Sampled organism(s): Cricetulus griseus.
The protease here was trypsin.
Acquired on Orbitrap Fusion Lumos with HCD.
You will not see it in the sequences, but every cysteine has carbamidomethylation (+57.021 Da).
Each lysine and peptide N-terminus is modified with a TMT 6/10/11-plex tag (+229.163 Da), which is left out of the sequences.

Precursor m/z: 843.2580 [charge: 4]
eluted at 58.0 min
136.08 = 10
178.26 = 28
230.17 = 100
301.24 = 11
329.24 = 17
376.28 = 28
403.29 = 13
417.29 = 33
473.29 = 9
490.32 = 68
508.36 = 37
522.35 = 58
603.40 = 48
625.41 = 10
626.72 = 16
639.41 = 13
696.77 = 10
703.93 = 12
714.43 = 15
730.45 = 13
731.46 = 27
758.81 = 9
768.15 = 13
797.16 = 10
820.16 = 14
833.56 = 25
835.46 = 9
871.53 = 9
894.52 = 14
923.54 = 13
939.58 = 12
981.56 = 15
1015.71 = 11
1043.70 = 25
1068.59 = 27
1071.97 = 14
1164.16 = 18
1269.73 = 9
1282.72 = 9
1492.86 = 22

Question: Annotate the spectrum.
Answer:
y1 376.28
y2 490.32
y3 603.40
y4 731.46
y5 894.52
y6 981.56
y7 1068.59
y9 1282.72
y11 1492.86
y16^2 1164.16
b1 329.24
b3 833.56
b3^2 417.29
b5 1043.70
b5^2 522.35
b7^2 639.41
b8^2 703.93
b10^2 939.58
b10^3 626.72
b12^3 696.77
b13^3 730.45
b14^3 768.15
b15^3 797.16
y2-17 473.29
y4-17 714.43
a1 301.24
a5 1015.71
int(PHENK) 835.46
Y immonium 136.08
whole tag 230.17

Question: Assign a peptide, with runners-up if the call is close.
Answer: {"VFKPLPHENKPLTLSSYQINK": 0.99}

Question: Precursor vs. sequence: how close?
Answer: Calculated m/z 843.2572 implies an error of +1.0 ppm.

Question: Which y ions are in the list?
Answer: y1, y2, y3, y4, y5, y6, y7, y9, y11 and y16.

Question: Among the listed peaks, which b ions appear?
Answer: b1, b3, b5, b7, b8, b10, b12, b13, b14 and b15.

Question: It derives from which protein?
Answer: Cystatin-B (Cstb, G3IKQ6), residues 69 to 89.